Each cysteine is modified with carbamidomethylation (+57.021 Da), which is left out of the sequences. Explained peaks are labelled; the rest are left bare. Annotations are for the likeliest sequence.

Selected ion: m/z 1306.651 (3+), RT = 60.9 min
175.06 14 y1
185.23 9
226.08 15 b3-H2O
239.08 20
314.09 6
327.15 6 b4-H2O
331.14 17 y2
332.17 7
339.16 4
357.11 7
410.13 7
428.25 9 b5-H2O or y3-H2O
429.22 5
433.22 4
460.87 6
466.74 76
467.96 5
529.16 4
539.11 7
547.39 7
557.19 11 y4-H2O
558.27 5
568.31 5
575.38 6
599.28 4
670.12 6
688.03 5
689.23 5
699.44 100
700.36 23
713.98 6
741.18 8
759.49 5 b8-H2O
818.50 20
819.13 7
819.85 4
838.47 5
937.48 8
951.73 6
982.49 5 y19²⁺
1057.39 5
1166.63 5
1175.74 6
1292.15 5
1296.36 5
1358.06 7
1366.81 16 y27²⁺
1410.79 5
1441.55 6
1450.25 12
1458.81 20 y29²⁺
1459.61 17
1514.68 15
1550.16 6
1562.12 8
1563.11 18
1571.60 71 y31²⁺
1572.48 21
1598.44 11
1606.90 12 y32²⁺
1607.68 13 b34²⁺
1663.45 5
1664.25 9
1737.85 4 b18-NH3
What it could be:
* AATTTFLAPQPSPQASGQISGETPVGSGGTSTTKEEDRR [0.90]
Matched intensity: 28%
Cleavages seen: 8 of 38
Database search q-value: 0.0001
Neutral mass: 3916.931 Da
Order not fixed by the main ion series: A1-L7, P9-Q10, P11-S12, P13-S20, G21-K34, E35-D37

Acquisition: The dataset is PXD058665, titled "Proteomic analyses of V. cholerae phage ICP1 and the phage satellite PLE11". Organisms in this study: Vibrio cholerae O1 biovar El Tor str. N16961 and Vibrio phage ICP1_2006_E. The protein sample was treated with trypsin for digestion. Instrument: Orbitrap Fusion Lumos, HCD. Fragments were measured at unit resolution, so match them within 0.5 m/z.